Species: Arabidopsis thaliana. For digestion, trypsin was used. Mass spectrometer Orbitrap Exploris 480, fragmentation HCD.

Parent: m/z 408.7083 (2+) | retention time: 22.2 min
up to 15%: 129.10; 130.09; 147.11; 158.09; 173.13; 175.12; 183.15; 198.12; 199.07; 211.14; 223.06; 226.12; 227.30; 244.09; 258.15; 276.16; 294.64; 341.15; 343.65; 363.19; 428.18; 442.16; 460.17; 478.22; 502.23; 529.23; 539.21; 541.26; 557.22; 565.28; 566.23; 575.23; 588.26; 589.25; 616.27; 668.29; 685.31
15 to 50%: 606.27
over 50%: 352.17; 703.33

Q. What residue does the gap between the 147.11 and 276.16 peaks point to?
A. The spacing of 129.05 matches glutamate (E), whose residue mass is 129.04.

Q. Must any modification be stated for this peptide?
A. None.

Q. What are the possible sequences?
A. LPQDSEK
Reliability: secure, 99%
Competing matches: nothing close

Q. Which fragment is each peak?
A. 129.10 [y_1-H2O] | 130.09 [y_1-NH3] | 147.11 [y_1] | 183.15 [a_2] | 198.12 [internal PQ-CO] | 211.14 [b_2] | 226.12 [internal PQ] | 244.09 [internal QD] | 258.15 [y_2-H2O] | 276.16 [y_2] | 294.64 [y_5-H2O++] | 341.15 [internal PQD] | 343.65 [y_6-NH3++] | 352.17 [y_6++] | 363.19 [y_3] | 428.18 [internal PQDS] | 460.17 [internal QDSE] | 478.22 [y_4] | 541.26 [b_5] | 557.22 [internal PQDSE] | 588.26 [y_5-H2O] | 589.25 [y_5-NH3] | 606.27 [y_5] | 685.31 [y_6-H2O] | 703.33 [y_6]

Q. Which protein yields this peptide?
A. Phragmoplastin DRP1B (DRP1B, Q84XF3), residues 495 to 501 (shared; other genes: 2).